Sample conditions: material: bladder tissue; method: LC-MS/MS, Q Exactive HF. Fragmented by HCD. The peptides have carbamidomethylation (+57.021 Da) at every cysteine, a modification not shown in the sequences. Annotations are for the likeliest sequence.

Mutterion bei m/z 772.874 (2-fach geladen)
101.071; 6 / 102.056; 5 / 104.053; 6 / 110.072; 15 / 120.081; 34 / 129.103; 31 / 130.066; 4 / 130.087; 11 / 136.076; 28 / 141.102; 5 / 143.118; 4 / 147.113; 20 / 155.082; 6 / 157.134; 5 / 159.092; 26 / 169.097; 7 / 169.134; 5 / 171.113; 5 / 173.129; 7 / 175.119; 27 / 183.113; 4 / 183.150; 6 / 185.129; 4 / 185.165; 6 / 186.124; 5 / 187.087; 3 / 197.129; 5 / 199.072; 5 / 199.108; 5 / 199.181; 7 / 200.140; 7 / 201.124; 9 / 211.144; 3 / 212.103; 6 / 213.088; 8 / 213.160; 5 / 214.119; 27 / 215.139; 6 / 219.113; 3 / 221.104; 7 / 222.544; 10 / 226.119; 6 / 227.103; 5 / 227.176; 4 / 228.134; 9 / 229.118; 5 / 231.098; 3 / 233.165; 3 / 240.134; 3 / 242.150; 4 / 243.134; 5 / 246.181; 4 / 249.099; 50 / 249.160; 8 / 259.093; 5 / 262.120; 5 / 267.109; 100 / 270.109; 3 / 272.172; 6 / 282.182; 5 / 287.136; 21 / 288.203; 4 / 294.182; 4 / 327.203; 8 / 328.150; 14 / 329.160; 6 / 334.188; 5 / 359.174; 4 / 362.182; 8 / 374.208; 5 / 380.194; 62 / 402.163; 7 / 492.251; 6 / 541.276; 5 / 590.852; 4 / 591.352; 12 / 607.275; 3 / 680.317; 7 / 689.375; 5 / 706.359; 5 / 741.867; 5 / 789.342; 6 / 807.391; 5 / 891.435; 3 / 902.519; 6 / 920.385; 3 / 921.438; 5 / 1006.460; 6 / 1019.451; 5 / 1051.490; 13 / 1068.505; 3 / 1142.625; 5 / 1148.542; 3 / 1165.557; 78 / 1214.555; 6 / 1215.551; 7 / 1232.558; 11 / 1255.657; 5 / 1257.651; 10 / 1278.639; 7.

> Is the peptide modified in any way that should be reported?
No.

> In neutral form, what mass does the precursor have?
1543.733 Da, from (m/z − 1.00728) × 2.

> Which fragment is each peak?
102.056: a1+, 104.053: imm. M, 110.072: imm. H, 120.081: imm. F, 129.103: y1-H2O+, 130.087: y1-NH3+, 147.113: y1+, 173.129: internal SL-CO, 183.113: internal SL-H2O, 183.150: internal IP-CO, 201.124: internal SL, 211.144: internal IP, 212.103: internal PN, 229.118: internal LD, 246.181: y2+, 249.099: b2-H2O+, 262.120: internal NF, 267.109: b2+, 359.174: internal PNF, 362.182: b3-H2O+, 380.194: b3+, 492.251: y4+, 607.275: y5+, 807.391: y7+, 1068.505: y9+, 1165.557: y10+, 1278.639: y11+

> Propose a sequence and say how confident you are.
EHIPNFSLDDMVK [secure]

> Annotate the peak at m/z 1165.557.
m/z 1165.557 represents y10+, namely the last 10 residues (PNFSLDDMVK), charge 1+.

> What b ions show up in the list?
b2 and b3.

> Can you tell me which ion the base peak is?
m/z 267.109 is due to b2+, that is, the first 2 residues (EH), charge 1+.